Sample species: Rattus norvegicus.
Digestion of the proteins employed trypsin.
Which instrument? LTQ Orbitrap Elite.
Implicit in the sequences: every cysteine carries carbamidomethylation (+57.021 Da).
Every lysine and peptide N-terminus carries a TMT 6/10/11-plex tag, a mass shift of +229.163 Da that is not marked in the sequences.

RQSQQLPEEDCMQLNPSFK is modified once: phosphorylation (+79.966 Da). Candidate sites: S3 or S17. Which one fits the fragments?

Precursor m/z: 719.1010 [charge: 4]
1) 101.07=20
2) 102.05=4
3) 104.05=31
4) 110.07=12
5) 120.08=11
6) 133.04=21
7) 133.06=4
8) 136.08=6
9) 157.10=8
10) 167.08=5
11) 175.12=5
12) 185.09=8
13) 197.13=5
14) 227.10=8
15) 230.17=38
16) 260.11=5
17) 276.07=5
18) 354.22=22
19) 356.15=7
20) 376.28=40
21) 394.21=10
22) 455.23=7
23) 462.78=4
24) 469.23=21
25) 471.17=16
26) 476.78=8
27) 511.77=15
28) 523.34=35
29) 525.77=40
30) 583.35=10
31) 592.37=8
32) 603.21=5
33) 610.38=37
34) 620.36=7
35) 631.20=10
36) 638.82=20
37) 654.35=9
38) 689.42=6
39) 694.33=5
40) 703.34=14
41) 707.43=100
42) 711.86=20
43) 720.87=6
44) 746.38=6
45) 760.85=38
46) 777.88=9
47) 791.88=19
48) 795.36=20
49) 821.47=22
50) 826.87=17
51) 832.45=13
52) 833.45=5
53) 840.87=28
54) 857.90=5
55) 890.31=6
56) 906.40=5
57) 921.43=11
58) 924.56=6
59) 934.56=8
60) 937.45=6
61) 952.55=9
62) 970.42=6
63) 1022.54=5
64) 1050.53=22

S3 is the modified position, so the peptide reads RQS[Phospho]QQLPEEDCMQLNPSFK. b6++ at 525.77, y4 at 707.43 and b10++ at 760.85 can be matched with the modification on S3, but not with it on S17.

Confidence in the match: 0.99
Explained peaks: 376.28 (y1), 523.34 (y2), 610.38 (y3), 707.43 (y4), 354.22 (y4++), 821.47 (y5), 934.56 (y6), 937.45 (b5), 469.23 (b5++), 1050.53 (b6), 525.77 (b6++), 638.82 (b8++), 703.34 (b9++), 760.85 (b10++), 840.87 (b11++), 970.42 (b13++), 592.37 (y3-H2O), 689.42 (y4-H2O), 583.35 (b3-H3PO4), 952.55 (b6-H3PO4), 476.78 (b6-H3PO4++), 654.35 (b9-H3PO4++), 694.33 (b9-H2O++), 711.86 (b10-H3PO4++), 791.88 (b11-H3PO4++), 921.43 (b13-H3PO4++), 1022.54 (a6), 157.10 (internal PS-CO), 167.08 (internal PS-H2O), 185.09 (internal PS), 227.10 (internal PE), 260.11 (internal MQ), 276.07 (internal DC), 356.15 (internal PEE), 471.17 (internal PEED), 631.20 (internal PEEDC), 101.07 (immonium Q), 102.05 (immonium E), 104.05 (immonium M), 120.08 (immonium F), 133.04 (immonium C(cam)), 230.17 (tag ion)